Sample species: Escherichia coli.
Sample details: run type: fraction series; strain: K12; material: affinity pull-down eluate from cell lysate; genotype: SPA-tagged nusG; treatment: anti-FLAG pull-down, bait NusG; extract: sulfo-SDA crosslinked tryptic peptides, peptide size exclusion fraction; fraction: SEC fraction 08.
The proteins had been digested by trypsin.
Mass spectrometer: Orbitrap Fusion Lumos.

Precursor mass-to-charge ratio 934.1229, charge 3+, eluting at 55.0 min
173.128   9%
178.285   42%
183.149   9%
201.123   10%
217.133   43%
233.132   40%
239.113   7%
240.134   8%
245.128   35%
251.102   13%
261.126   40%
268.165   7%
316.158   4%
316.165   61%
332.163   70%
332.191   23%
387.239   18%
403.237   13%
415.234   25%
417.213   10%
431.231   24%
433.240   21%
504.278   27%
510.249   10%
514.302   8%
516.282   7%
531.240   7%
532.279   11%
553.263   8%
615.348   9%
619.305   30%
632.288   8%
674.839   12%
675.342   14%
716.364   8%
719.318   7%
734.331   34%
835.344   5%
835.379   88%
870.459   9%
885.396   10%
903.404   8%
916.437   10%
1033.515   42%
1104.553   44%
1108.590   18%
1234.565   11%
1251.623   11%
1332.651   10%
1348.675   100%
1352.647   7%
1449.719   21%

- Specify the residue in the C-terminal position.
  That is lysine (K).

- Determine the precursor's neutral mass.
  2799.347 Da, obtained as 3 × (m/z − 1.00728).

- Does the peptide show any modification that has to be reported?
  Yes. What should be reported: oxidation on M1.

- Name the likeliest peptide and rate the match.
  M(ox)IAVTTTSGTGSEVTPFAVVTDDATGQK (confidence 0.99)

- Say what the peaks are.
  {"y3": 332.191, "y4": 433.240, "y5": 504.278, "y6": 619.305, "y7": 734.331, "y8": 835.379, "y10": 1033.515, "y11": 1104.553, "y12": 1251.623, "y13": 1348.675, "y13^2+": 674.839, "y14": 1449.719, "b2": 261.126, "b3": 332.163, "b4": 431.231, "b5": 532.279, "y4-18": 415.234, "y9-18": 916.437, "b3-64": 268.165, "b7-18": 716.364, "b13-18": 1234.565, "a2": 233.132, "a4": 403.237, "int(VT-28)": 173.128, "int(VT)": 201.123, "int(PF-28)": 217.133, "int(PF)": 245.128, "int(PFA)": 316.165, "int(TPFA)": 417.213, "int(PFAVV)": 514.302, "int(PFAVVT)": 615.348, "y13^2+ isotope": 675.342}

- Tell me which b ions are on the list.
  b2, b3, b4 and b5.

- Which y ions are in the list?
  y3, y4, y5, y6, y7, y8, y10, y11, y12, y13 and y14.

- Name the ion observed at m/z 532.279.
  The signal at m/z 532.279 corresponds to b5, namely the first 5 residues (MIAVT), charge 1+.

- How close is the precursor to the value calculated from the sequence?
  Compared with the calculated m/z (934.1234), the error amounts to -0.6 ppm.